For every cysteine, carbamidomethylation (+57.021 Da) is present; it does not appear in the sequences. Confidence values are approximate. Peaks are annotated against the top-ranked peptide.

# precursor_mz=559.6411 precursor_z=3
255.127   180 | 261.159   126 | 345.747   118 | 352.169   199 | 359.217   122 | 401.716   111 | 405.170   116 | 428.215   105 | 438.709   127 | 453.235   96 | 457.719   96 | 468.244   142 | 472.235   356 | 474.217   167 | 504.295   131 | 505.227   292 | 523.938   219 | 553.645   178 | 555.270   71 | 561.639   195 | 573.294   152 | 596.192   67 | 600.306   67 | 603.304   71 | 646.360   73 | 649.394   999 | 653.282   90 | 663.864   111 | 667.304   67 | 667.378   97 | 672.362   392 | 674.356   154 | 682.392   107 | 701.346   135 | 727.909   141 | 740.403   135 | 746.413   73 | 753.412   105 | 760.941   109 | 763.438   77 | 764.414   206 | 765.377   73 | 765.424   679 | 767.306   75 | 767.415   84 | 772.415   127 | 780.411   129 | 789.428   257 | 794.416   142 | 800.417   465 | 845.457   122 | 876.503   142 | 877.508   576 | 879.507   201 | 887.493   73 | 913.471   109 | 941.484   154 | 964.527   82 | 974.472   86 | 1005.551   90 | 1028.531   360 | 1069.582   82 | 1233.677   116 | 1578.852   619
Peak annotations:
m/z 649.39: y5
m/z 877.51: y7
m/z 800.42: b7
m/z 672.36: b6
m/z 1028.53: b9
m/z 789.43: y13++
m/z 764.41: y6
m/z 553.65: parent-H2O+++
m/z 573.29: b5
m/z 1233.68: y10
m/z 746.41: y6-H2O
First choice: VTDKEVQIN[+0.9840]IFEIK
Certainty: 98%
PTMs: deamidation on N9
Error: -1.1 ppm
Cleavages seen: 7 of 13
Protein's organism: Flavobacterium johnsoniae
Precursor neutral mass: 1675.901 Da
Order taken from the database: T2-K4, I10-K14

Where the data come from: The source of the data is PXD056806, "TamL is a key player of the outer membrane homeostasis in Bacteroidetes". The sample is from Flavobacterium johnsoniae. Conditions of this sample: medium: CYE medium. Digestion of the proteins employed trypsin. Data were collected on timsTOF Pro.